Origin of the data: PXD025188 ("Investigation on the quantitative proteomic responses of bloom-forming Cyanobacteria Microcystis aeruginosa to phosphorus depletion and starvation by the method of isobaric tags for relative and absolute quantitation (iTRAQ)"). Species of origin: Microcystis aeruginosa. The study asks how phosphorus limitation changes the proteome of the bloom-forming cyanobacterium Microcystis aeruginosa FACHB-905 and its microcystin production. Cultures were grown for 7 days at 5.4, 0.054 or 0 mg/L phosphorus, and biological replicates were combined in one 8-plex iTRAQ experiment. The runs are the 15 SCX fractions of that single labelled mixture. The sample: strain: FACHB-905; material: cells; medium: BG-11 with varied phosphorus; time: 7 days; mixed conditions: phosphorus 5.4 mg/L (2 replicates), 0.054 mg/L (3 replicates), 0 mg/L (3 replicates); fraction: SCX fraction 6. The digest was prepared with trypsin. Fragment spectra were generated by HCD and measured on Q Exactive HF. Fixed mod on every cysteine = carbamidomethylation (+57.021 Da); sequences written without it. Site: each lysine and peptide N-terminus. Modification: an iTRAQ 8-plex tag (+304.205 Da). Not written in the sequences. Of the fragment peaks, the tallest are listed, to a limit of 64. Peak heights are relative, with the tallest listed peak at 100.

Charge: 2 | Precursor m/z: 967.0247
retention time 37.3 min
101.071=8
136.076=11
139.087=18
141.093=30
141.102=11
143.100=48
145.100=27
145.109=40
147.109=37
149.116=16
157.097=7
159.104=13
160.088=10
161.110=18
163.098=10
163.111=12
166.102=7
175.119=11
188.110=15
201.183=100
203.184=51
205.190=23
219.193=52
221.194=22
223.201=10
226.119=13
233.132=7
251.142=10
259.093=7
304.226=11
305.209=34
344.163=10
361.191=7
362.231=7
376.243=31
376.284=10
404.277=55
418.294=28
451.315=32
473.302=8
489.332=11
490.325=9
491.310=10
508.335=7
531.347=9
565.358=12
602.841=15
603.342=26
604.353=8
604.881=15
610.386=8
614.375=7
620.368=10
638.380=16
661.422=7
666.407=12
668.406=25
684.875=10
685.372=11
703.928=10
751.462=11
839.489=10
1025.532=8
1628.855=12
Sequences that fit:
1. VSFICNLETGGK: fairly high
Formula: C71[13C]14H141N21[15N]2O25S; Mass error: -13.0 ppm; Matched intensity: 21%; Bonds covered: 9 of 11; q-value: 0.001; Protein's organism: Microcystis aeruginosa; Residues the ladder does not order: C5-N6, L7-E8
Peak assignments: b1 (404.277); whole tag (305.209); y1 (451.315); b3 (638.380); y3 (565.358); y4 (666.407); b4 (751.462); b3-H2O (620.368); a1 (376.284); b2 (491.310); y2-H2O (490.325); a3 (610.386); b6 (1025.532); b2-H2O (473.302); y2 (508.335)